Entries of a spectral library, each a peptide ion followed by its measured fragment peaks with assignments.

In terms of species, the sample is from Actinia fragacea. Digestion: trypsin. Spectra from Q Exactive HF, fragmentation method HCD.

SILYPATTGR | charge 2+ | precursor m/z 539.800
101.071	2	?
102.056	2	?
104.053	2	?
110.072	5	?
116.071	6	?
120.081	6	?
129.103	8	?
130.087	2	?
136.076	22	immonium Y
141.103	2	int. PA-CO
147.113	4	?
169.098	3	int. PA
171.150	5	?
173.129	51	a2
175.119	6	y1
187.144	3	?
199.145	2	?
201.124	64	b2
210.361	2	?
215.140	2	?
249.160	11	int. LY-CO
269.186	4	?
270.145	4	int. PAT
277.155	3	int. LY
292.661	3	y6-H2O(2+)
301.667	23	y6(2+)
314.208	29	b3
346.177	2	?
383.199	3	y7(2+)
434.236	5	y4
505.274	6	y5
542.293	2	?
558.300	2	?
584.315	2	y6-H2O
585.300	5	y6-NH3
602.326	100	y6
705.331	3	?
765.389	29	y7
878.472	30	y8
880.438	3	?
ID confidence: 0.99

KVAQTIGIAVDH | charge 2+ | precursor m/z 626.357
101.071	8	immonium Q
102.055	9	?
110.072	37	immonium H
116.071	7	?
120.081	12	?
129.103	100	?
130.087	11	?
133.043	8	?
136.076	31	?
143.118	7	?
147.113	21	?
156.077	56	y1
158.093	19	?
171.113	8	?
175.119	9	?
183.150	13	?
186.088	27	?
187.072	7	?
187.108	7	?
197.129	7	?
200.103	13	?
201.124	7	?
228.171	7	b2
244.129	8	?
244.166	16	?
253.093	10	y2-H2O
271.104	34	y2
370.172	9	y3
441.210	13	y4
541.298	8	?
611.314	16	y6
723.364	8	?
724.394	8	y7
825.450	15	y8
836.449	7	?
882.537	7	b9
1024.542	26	y10
1052.526	9	?
1096.635	12	b11
1123.598	7	y11
ID confidence: 0.99

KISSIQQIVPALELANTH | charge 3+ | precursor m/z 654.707
101.071	36	immonium Q
102.056	14	immonium E
120.081	35	?
129.103	48	?
136.076	52	?
141.103	22	int. PA-CO
142.123	16	?
147.113	24	?
156.077	32	y1
169.098	38	int. PA
187.144	46	?
197.129	16	int. VP
210.566	25	?
215.140	55	?
227.103	17	?
257.125	19	y2
329.201	22	b6(2+)
371.168	22	y3
393.231	26	b7(2+)
411.224	22	int. PALE
442.205	26	y4
483.257	31	y9(2+)
529.337	20	b5
547.711	61	?
555.289	28	y5
657.392	20	b6
684.330	18	y6
785.451	81	b7
797.416	20	y7
823.434	16	?
828.419	18	?
868.321	29	?
898.536	53	b8
911.589	18	?
947.494	16	y9-H2O
948.480	17	y9-NH3
965.505	100	y9
997.364	24	?
997.605	26	b9
1094.412	89	?
ID confidence: 0.99

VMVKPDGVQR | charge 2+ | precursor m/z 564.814
104.053	2	immonium M
110.072	1	?
120.081	1	?
129.103	66	?
147.113	1	?
155.118	14	?
167.832	1	?
175.119	7	y1
183.150	2	?
203.122	33	a2
214.090	1	?
228.171	17	int. VK
231.116	44	b2
286.151	2	y2-NH3
330.185	4	b3
336.177	5	y6(2+)
341.182	1	int. KPD
369.176	1	int. PDGV
391.712	2	y7-NH3(2+)
400.225	16	y7(2+)
449.759	2	y8(2+)
459.268	32	y4
497.235	1	int. PDGVQ
515.280	5	y9(2+)
557.266	1	y5-NH3
574.294	4	y5
653.334	1	b6-NH3
654.320	4	y6-NH3
671.347	100	y6
671.396	2	?
782.417	1	y7-NH3
799.442	21	y7
881.485	1	y8-NH3
898.510	21	y8
1029.553	2	y9
ID confidence: 0.99